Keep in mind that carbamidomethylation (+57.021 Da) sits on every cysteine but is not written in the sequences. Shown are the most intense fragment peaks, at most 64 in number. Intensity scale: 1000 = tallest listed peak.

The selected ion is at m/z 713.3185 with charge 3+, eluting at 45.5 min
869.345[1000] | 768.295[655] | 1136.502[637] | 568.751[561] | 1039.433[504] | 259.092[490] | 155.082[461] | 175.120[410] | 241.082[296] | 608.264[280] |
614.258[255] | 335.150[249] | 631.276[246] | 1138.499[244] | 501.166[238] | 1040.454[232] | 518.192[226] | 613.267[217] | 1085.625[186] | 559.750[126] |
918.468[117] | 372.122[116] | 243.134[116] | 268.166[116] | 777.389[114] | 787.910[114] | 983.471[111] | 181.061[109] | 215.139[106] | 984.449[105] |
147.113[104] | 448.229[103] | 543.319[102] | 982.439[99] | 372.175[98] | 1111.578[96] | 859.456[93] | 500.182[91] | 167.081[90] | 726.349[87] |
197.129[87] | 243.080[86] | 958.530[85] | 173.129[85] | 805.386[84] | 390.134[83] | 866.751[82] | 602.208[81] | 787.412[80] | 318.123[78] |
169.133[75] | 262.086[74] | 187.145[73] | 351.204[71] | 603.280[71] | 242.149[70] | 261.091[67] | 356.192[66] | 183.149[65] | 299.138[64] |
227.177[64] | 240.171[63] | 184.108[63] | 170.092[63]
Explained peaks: int. PG = 155.08, y_1 = 175.12, int. LT-CO = 187.15, int. LT-H2O = 197.13, int. LT = 215.14, int. LI = 227.18, int. EE-H2O = 241.08, b_2-NH3 = 243.08, int. EL = 243.13, int. EE = 259.09, int. ME = 261.09, int. TC = 262.09, int. PGL = 268.17, y_2-NH3 = 318.12, y_2 = 335.15, b_3-NH3 = 372.12, int. EEL = 372.18, int. MEE = 390.13, y_3 = 448.23, b_4-H2O = 500.18, b_4-NH3 = 501.17, b_4 = 518.19, y_9-H2O(2+) = 559.75, y_9(2+) = 568.75, a_5 = 603.28, y_4 = 608.26, b_5-H2O = 613.27, b_5-NH3 = 614.26, b_5 = 631.28, b_6-H2O = 726.35, y_5 = 768.30, y_6 = 869.35, y_7 = 982.44, y_9 = 1136.50, b_10-H2O = 1138.50
Suggested sequence: QMEELIEEPGLTCCICR (confidence 99%)
PTMs: only the fixed ones; Elemental formula: C86H144N24O31S4; Bond coverage: 10 of 16; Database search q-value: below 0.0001; Source protein: E3 ubiquitin-protein ligase UBR4 (Ubr4, A2AN08); Position in protein: 4823-4839; Protein's organism: Mus musculus; Observed mass: 2136.934 Da; Residues whose order the peaks leave open: Q1-E4, I6-E8, P9-G10

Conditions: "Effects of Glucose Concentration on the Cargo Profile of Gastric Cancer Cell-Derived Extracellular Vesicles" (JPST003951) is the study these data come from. The analysed material came from Mus musculus. Sample details: strain: GAN-KP gastric cancer cells; material: extracellular vesicles from conditioned medium. Proteins were digested with trypsin. Instrument for these spectra: Q Exactive.